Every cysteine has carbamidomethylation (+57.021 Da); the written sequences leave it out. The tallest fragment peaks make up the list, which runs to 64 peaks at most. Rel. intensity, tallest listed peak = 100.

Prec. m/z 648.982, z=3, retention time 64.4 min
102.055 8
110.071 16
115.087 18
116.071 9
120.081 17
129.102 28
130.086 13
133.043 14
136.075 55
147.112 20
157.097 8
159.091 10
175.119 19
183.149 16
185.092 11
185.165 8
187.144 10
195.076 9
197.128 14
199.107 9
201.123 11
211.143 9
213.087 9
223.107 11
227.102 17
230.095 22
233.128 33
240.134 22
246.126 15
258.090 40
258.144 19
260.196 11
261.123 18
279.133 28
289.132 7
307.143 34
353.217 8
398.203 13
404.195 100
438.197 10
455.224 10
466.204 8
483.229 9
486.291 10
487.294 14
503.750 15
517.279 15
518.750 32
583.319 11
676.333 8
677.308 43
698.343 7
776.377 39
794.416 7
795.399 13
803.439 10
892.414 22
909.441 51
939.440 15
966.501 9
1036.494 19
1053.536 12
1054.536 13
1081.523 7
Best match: NPDRPITDPYVCLPCK - 99%
PTMs: only the fixed ones; Chemical formula: C84H133N23O26S2; Intensity explained: 64%; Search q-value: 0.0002; Precursor neutral mass: 1943.924 Da; Order not fixed by the main ion series: N1-R4, P5-T7
Annotated peaks:
- 147.112: y1
- 307.143: y2
- 404.195: y3
- 517.279: y4
- 677.308: y5
- 776.377: y6
- 939.440: y7
- 1036.494: y8
- 518.750: y8²⁺
- 483.229: b4
- 794.416: b7
- 909.441: b8
- 455.224: b8²⁺
- 503.750: b9²⁺
- 129.102: y1-H2O
- 130.086: y1-NH3
- 289.132: y2-H2O
- 195.076: b2-NH3
- 466.204: b4-NH3
- 676.333: b6-NH3
- 892.414: b8-NH3
- 183.149: int(PI-CO)
- 185.092: int(PD-CO)
- 211.143: int(PI)
- 213.087: int(PD)
- 230.095: int(PC-CO)
- 233.128: int(PY-CO)
- 258.090: int(PC)
- 261.123: int(PY)
- 133.043: immonium C(cam)
- 136.075: immonium Y

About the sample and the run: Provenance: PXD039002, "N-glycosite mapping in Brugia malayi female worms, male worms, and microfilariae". This sample is of Brugia malayi origin. Sample details: material: microfilariae; time: microfilariae; treatment: PNGase F deglycosylation in 18O water; extract: total tryptic peptides (no enrichment). Cleaved with trypsin. The instrument was Q Exactive, and the fragmentation method was HCD.